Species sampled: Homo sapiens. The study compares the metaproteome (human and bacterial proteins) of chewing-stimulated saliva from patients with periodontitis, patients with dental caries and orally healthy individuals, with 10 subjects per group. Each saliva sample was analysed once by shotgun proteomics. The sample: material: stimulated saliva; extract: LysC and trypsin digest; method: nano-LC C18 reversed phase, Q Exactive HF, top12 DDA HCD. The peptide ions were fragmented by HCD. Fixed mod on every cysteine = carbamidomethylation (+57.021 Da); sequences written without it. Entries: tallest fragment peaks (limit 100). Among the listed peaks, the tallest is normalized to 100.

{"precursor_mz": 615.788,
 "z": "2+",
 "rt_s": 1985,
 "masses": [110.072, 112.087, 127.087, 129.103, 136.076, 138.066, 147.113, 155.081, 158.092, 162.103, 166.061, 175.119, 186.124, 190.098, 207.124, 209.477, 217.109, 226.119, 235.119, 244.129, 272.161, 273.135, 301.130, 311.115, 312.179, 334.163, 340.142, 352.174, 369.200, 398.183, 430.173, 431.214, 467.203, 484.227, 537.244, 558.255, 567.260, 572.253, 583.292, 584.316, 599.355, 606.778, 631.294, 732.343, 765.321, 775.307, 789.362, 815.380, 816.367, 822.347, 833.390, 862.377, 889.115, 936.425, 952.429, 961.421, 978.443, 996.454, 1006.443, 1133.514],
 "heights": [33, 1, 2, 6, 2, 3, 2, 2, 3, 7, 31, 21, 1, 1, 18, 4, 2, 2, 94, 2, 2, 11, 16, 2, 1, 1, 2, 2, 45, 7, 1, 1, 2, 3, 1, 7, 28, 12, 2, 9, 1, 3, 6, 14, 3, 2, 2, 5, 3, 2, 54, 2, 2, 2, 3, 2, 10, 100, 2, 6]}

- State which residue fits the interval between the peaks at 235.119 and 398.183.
  Gap of 163.064 observed, consistent with residue mass 163.063 for tyrosine (Y).

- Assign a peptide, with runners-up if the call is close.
  1. PHYTTFDGHR (firm)

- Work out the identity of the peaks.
  110.07 immonium H, 112.09 immonium R-NH3, 136.08 immonium Y, 158.09 y1-NH3, 175.12 y1, 207.12 a2, 217.11 b2-H2O, 235.12 b2, 273.14 internal HY-CO, 301.13 internal HY, 312.18 y2, 352.17 y3-NH3, 369.20 y3, 398.18 b3, 467.20 y4-NH3, 484.23 y4, 558.26 y9-H2O++, 567.26 y9++, 606.78 precursor-H2O++, 631.29 y5, 732.34 y6, 815.38 y7-H2O, 816.37 y7-NH3, 833.39 y7, 862.38 b7, 978.44 y8-H2O, 996.45 y8, 1133.51 y9

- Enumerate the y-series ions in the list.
  y1, y2, y3, y4, y5, y6, y7, y8 and y9.